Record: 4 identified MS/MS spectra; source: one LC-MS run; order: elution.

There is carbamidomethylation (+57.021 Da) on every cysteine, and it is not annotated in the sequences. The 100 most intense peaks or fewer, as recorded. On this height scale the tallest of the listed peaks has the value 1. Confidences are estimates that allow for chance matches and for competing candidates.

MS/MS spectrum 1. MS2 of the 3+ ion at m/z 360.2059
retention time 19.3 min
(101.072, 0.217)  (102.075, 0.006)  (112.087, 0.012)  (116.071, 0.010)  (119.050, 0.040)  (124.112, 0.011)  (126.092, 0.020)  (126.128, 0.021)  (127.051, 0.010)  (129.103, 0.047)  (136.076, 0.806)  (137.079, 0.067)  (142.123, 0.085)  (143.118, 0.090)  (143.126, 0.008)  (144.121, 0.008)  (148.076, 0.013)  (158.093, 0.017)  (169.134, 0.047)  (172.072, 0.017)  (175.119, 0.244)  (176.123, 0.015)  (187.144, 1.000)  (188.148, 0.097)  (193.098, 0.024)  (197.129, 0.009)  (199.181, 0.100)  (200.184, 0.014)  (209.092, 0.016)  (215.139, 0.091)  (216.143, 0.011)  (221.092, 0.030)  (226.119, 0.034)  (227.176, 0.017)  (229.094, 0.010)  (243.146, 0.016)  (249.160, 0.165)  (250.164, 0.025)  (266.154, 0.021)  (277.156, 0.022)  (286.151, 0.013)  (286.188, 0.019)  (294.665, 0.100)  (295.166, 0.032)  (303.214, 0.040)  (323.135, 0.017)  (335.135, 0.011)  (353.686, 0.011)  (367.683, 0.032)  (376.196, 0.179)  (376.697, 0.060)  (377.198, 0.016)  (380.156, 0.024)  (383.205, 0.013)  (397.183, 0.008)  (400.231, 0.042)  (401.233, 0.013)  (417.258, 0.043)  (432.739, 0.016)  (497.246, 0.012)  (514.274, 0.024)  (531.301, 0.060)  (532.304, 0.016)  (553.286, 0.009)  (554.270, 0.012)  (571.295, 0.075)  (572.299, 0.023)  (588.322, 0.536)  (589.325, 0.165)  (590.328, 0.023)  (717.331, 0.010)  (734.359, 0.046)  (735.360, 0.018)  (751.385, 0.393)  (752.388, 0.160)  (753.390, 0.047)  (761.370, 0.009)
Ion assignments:
  175.119 y1
  303.214 y2
  417.258 y3
  531.301 y4
  266.154 y4(2+)
  588.322 y5
  294.665 y5(2+)
  751.385 y6
  376.196 y6(2+)
  432.739 y7(2+)
  215.139 b2
  158.093 y1-17
  286.188 y2-17
  400.231 y3-17
  514.274 y4-17
  571.295 y5-17
  286.151 y5-17(2+)
  734.359 y6-17
  367.683 y6-17(2+)
  197.129 b2-18
  187.144 a2
  172.072 GN internal
  193.098 YG-28 internal
  199.181 LI-28 internal
  221.092 YG internal
  227.176 LI internal
  229.094 NN internal
  243.146 NK internal
  249.160 IY-28 internal
  277.156 IY internal
  335.135 YGN internal
  112.087 immonium R-17
  136.076 immonium Y
  137.079 immonium Y M+1
  176.123 y1 M+1
  188.148 a2 M+1
  200.184 LI-28 internal M+1
  216.143 b2 M+1
  250.164 IY-28 internal M+1
  295.166 y5(2+) M+1
  376.697 y6(2+) M+1
  377.198 y6(2+) M+2
  401.233 y3-17 M+1
  532.304 y4 M+1
  572.299 y5-17 M+1
  589.325 y5 M+1
  590.328 y5 M+2
  735.360 y6-17 M+1
  752.388 y6 M+1
  753.390 y6 M+2
Possible identities: {"TLIYGNNKR": 0.99}
Modifications: none
Order not shown by the fragments: T1-L2

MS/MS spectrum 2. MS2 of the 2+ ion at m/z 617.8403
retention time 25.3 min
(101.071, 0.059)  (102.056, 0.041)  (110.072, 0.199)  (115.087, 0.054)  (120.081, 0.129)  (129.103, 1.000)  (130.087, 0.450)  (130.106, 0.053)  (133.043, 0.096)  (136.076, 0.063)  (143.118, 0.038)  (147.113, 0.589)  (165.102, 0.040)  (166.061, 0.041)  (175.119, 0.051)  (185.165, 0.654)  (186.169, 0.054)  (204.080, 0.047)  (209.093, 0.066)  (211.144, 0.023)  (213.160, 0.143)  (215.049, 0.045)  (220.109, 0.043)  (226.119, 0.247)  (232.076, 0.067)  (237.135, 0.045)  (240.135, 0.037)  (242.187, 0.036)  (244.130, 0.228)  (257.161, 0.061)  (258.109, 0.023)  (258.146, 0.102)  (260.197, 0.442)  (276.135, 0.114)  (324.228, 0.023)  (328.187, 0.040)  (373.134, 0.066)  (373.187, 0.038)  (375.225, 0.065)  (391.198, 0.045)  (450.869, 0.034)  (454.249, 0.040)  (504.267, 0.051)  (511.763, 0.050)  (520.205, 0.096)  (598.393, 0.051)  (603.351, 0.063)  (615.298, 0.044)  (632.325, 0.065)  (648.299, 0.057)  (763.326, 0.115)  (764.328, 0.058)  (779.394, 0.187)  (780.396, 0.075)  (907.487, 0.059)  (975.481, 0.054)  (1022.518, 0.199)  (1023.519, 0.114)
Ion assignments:
  147.113 y1
  260.197 y2
  375.225 y3
  504.267 y4
  632.325 y5
  779.394 y6
  907.487 y7
  454.249 y7(2+)
  1022.518 y8
  511.763 y8(2+)
  213.160 b2
  328.187 b3
  603.351 b5
  975.481 b8
  129.103 y1-18
  130.087 y1-17
  242.187 y2-18
  615.298 y5-17
  185.165 a2
  244.130 DK internal
  258.109 QE internal
  276.135 FQ internal
  373.134 QED internal
  391.198 DKF internal
  520.205 FQED internal
  101.071 immonium Q
  102.056 immonium E
  120.081 immonium F
  130.106 y1-18 M+1
  186.169 a2 M+1
  780.396 y6 M+1
  1023.519 y8 M+1
Possible identities: {"LVDKFQEDIK": 0.99}
Modifications: none
Order not shown by the fragments: L1-V2

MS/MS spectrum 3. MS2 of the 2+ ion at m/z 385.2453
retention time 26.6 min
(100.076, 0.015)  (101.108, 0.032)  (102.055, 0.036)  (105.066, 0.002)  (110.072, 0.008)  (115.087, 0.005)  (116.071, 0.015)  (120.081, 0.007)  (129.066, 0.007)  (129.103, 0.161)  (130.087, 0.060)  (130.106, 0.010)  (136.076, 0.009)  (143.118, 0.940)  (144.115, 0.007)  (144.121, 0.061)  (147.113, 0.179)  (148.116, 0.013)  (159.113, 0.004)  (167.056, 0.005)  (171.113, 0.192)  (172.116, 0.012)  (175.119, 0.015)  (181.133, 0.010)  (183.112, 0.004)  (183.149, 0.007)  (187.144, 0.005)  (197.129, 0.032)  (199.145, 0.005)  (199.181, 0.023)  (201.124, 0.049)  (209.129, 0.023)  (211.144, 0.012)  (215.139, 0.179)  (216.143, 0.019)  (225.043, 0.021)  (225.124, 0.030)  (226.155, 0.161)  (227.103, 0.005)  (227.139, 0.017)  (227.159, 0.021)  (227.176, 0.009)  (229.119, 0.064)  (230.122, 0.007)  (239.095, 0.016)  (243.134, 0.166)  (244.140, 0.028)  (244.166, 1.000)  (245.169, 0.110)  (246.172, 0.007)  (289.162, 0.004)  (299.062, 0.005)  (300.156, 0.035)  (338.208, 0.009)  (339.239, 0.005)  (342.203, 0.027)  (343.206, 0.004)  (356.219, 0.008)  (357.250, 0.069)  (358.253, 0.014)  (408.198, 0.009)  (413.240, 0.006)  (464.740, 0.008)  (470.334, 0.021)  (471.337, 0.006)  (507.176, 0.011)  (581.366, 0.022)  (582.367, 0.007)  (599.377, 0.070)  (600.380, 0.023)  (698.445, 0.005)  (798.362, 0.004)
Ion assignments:
  147.113 y1
  244.166 y2
  357.250 y3
  470.334 y4
  599.377 y5
  698.445 y6
  171.113 b2
  300.156 b3
  413.240 b4
  129.103 y1-18
  130.087 y1-17
  226.155 y2-18
  227.139 y2-17
  339.239 y3-18
  581.366 y5-18
  143.118 a2
  183.149 IP-28 internal
  199.181 II-28 internal
  201.124 VE-28 internal
  211.144 IP internal
  215.139 EI-28 internal
  225.124 EI-18 internal
  227.176 II internal
  229.119 VE internal
  243.134 EI internal
  338.208 EII-18 internal
  342.203 VEI internal
  356.219 EII internal
  101.108 immonium K
  102.055 immonium E
  130.106 y1-18 M+1
  144.121 a2 M+1
  148.116 y1 M+1
  172.116 b2 M+1
  216.143 EI-28 internal M+1
  227.159 y2-18 M+1
  230.122 VE internal M+1
  244.140 EI internal M+1
  245.169 y2 M+1
  246.172 y2 M+2
  343.206 VEI internal M+1
  358.253 y3 M+1
  471.337 y4 M+1
  582.367 y5-18 M+1
  600.380 y5 M+1
Possible identities: {"AVEIIPK": 0.99}
Modifications: none
Order not shown by the fragments: none

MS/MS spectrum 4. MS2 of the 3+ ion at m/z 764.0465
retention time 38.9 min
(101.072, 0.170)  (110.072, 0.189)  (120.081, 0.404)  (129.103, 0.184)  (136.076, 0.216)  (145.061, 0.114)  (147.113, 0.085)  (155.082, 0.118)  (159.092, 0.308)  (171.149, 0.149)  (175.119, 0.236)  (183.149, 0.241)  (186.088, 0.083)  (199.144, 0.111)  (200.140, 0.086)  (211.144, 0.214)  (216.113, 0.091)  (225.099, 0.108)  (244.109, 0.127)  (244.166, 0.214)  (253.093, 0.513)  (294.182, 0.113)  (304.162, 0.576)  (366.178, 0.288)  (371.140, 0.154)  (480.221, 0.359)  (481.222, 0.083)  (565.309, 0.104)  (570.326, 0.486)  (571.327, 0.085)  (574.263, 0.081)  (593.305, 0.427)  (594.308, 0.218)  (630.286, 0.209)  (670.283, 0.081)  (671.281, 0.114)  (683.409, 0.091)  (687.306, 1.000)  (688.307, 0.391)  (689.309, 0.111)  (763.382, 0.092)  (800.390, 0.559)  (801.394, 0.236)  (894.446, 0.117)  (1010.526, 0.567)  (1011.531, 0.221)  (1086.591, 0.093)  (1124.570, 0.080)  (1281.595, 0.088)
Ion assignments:
  175.119 y1
  304.162 y2
  630.286 y5
  687.306 y6
  800.390 y7
  1010.526 y9
  1124.570 y10
  253.093 b2
  366.178 b3
  480.221 b4
  593.305 b5
  894.446 b8
  670.283 y6-17
  225.099 a2
  565.309 a5
  145.061 SG internal
  155.082 PG internal
  183.149 LP-28 internal
  186.088 GQ internal
  211.144 LP internal
  574.263 PGFSGQ internal
  101.072 immonium Q
  110.072 immonium H
  120.081 immonium F
  481.222 b4 M+1
  594.308 b5 M+1
  688.307 y6 M+1
  689.309 y6 M+2
  801.394 y7 M+1
  1011.531 y9 M+1
Possible identities: {"DHINLPGFSGQNPLIGPNDER": 0.99}
Modifications: none
Species: Equus caballus
Order not shown by the fragments: D1-H2, P6-F8, S9-Q11, P13-L14, P17-D19

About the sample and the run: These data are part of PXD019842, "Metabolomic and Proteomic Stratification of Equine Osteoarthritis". Taxon: Equus caballus. Synovial fluid treated with hyaluronidase and filtered; native or ProteoMiner-depleted; trypsin (plus Lys-C for depleted) digestion; nanoLC Q Exactive, 60, 90 or 120 min gradients. The sample: material: synovial fluid; extract: native (no depletion). Proteins were digested with trypsin. Source instrument: Q Exactive.